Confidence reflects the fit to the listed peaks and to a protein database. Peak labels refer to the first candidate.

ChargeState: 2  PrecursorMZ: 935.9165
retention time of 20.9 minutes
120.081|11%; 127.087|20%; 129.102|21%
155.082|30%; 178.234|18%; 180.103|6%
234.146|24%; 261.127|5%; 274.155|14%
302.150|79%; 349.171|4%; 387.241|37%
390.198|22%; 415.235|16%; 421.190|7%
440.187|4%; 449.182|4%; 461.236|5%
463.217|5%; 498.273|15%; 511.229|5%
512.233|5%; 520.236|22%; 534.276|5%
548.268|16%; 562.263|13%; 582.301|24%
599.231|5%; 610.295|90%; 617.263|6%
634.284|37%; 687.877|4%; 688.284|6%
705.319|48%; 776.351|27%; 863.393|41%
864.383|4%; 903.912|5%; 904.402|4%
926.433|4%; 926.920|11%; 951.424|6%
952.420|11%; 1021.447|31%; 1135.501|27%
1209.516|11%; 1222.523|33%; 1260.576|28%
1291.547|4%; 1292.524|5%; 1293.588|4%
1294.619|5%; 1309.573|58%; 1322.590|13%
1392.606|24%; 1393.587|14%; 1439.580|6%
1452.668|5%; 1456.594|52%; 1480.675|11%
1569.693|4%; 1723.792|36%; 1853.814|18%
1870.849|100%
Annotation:
mz,ion
120.081,imm. F
127.087,a2+
129.102,y1-H2O+
155.082,b2+
234.146,y2+
261.127,IM(ox) internal
274.155,a3+
302.150,b3+
349.171,y3+
387.241,a4+
415.235,b4+
463.217,y4+
498.273,b5-CH4SO+
511.229,y11++
520.236,y5+
534.276,a5+
562.263,b5+
617.263,y6-NH3+
634.284,y6+
688.284,y7-NH3+
705.319,y7+
776.351,y8+
863.393,y9+
926.920,prec-H2O++
1021.447,y11+
1135.501,y12+
1222.523,y13+
1291.547,y14-H2O+
1292.524,y14-NH3+
1309.573,y14+
1392.606,y15-CH4SO+
1439.580,y15-NH3+
1456.594,y15+
1569.693,y16+
ID: GPFIM(ox)SSNSASAANGNDSK, high
Mods: oxidation on M5
Formula: C75H119N23O31S
Matched intensity: 60%
Bonds covered: 15 of 18
Observed mass: 1869.818 Da
Termini: one end was not made by the enzyme
Order not fixed by the main ion series: G1-P2, S9-A10, S18-K19

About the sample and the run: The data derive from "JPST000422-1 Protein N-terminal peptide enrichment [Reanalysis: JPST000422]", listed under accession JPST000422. Sample details: run type: fraction series; organism: Homo sapiens; strain: HEK293T; material: cells; extract: TrypN digest, SCX salt gradient fractionation; fraction: SCX fraction 15. Digestion: trypsin. Instrument used: Orbitrap Fusion Lumos.